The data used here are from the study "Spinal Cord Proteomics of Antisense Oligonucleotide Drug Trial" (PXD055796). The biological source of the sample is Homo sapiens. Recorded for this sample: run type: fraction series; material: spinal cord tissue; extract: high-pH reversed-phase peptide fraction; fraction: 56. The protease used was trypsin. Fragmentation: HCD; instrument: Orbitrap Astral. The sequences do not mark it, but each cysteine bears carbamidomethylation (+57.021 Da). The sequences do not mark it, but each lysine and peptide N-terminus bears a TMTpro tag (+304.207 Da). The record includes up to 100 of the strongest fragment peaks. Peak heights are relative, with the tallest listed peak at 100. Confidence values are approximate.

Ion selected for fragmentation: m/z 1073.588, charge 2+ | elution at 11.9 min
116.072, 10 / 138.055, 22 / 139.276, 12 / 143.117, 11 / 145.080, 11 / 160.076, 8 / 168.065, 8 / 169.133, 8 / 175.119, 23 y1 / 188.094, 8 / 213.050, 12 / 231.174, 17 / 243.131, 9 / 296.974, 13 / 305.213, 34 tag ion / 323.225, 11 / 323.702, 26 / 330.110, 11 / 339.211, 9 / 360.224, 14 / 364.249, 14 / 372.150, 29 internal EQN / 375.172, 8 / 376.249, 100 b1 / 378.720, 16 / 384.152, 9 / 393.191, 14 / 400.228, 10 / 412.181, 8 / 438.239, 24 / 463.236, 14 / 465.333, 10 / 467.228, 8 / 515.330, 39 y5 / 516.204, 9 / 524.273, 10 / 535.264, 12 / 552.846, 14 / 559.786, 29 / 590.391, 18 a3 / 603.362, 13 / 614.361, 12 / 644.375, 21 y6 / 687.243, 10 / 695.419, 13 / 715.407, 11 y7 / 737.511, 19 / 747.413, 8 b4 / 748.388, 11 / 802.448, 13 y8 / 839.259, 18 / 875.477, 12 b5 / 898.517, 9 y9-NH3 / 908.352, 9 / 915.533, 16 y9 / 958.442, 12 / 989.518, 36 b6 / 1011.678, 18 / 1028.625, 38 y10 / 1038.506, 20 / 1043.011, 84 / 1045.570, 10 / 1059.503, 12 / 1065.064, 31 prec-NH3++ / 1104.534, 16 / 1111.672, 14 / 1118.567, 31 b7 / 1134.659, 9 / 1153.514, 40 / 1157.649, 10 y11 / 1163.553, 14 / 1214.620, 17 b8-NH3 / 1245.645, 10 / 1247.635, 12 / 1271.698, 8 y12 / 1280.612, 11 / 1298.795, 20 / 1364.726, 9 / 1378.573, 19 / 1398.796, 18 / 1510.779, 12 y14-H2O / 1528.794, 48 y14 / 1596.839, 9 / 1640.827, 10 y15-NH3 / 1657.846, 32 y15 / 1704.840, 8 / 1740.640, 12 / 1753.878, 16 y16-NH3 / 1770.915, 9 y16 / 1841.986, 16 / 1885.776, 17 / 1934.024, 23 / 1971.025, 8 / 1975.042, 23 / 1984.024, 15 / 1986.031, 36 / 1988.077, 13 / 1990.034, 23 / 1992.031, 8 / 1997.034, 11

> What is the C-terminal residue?
Arginine (R).

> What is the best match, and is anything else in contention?
ALEEQNELLSAELGGLR [near certain]

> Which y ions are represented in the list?
y1, y5, y6, y7, y8, y9, y10, y11, y12, y14, y15 and y16.

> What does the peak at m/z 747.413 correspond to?
The annotation at m/z 747.413 is b4, which stands for the first 4 residues (ALEE), charge 1+.

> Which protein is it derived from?
Nestin (NES, P48681), residues 28 to 44.

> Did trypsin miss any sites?
None present.